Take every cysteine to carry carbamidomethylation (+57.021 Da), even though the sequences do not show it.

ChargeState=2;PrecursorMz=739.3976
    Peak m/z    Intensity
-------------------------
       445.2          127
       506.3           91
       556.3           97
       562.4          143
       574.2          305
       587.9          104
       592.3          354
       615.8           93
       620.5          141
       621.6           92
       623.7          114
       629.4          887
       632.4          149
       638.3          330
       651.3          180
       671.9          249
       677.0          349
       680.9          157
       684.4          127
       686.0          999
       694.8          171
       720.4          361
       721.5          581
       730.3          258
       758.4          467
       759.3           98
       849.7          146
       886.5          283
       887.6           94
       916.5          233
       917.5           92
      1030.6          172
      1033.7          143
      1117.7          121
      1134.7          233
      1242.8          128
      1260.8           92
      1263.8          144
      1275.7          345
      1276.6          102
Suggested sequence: TLETFKPVNSGTLA, 99%
Mods: none
Formula: C66H108N16O22
Calculated monoisotopic mass: 1476.7824 Da
Backbone bonds with an ion: 10 of 13
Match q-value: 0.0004
Protein match: NADH dehydrogenase-like protein YjlD (yjlD, P80861)
Position in protein: 333-346
Measured neutral mass: 1476.781 Da
Order not fixed by the main ion series: T1-L2, P7-V8, L13-A14
Fragment annotation: 445.2 = b4, 562.4 = y6, 574.2 = b5-18, 587.9 = b11^2+, 592.3 = b5, 632.4 = y12^2+, 638.3 = b12^2+, 720.4 = b6, 730.3 = prec-18^2+, 758.4 = y8, 759.3 = y8 13C, 886.5 = y9, 887.6 = y9 13C, 916.5 = b8, 917.5 = b8 13C, 1030.6 = b9, 1033.7 = y10, 1117.7 = b10, 1134.7 = y11, 1263.8 = y12, 1275.7 = b12, 1276.6 = b12 13C

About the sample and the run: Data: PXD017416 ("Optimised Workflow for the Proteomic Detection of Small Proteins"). The analysed material came from Bacillus subtilis subsp. subtilis str. 168. Sample conditions: strain: 168 trp+; material: cells (intracellular proteins); extract: Lys-C digest; method: LTQ Orbitrap Elite, CID. Fragmentation mode: CID. Fragments were measured at unit resolution, so match them within 0.5 m/z.